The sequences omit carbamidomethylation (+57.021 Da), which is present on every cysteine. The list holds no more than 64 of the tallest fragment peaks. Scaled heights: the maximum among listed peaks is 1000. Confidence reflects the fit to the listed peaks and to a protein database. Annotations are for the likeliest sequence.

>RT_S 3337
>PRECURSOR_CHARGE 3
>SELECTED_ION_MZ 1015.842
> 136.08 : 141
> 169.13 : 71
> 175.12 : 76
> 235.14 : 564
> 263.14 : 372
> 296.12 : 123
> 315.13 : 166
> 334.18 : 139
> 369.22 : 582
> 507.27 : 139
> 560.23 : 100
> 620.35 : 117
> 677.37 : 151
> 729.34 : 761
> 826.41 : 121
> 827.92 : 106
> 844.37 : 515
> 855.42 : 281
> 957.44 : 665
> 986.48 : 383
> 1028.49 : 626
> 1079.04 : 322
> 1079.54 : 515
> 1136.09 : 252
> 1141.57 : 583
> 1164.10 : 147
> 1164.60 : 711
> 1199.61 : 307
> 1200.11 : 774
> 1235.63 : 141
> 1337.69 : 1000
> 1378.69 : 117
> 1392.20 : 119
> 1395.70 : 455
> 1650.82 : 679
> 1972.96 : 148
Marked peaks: 136.08 Y immonium; 175.12 y1; 235.14 a2; 263.14 b2; 315.13 int. AEN; 334.18 b3; 369.22 y3; 560.23 b5-NH3; 729.34 y6; 844.37 y7; 957.44 y8; 986.48 y18 2+; 1028.49 y9; 1079.04 y20 2+; 1079.54 y20 2+ iso1; 1141.57 y10; 1164.10 y22 2+; 1199.61 y23 2+; 1200.11 y23 2+ iso1; 1337.69 y12; 1378.69 b14-NH3; 1392.20 y27 2+; 1395.70 b14; 1650.82 y15
Potential peptides:
  VYAENAAGIGKPSHPSEPVLAIDACEPPR 0.99
Modifications: only the fixed ones
Formula: C133H209N37O43S
Measured neutral mass: 3044.504 Da

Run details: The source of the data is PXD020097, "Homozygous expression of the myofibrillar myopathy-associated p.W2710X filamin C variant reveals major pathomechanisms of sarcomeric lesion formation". Species of origin: Mus musculus. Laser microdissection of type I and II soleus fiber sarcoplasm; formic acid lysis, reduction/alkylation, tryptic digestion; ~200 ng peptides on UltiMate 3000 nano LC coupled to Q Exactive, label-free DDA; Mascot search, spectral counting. Sample details: material: soleus muscle fiber sarcoplasm, laser-microdissected; extract: tryptic digest. Cleaved with trypsin. For these measurements the instrument was Q Exactive.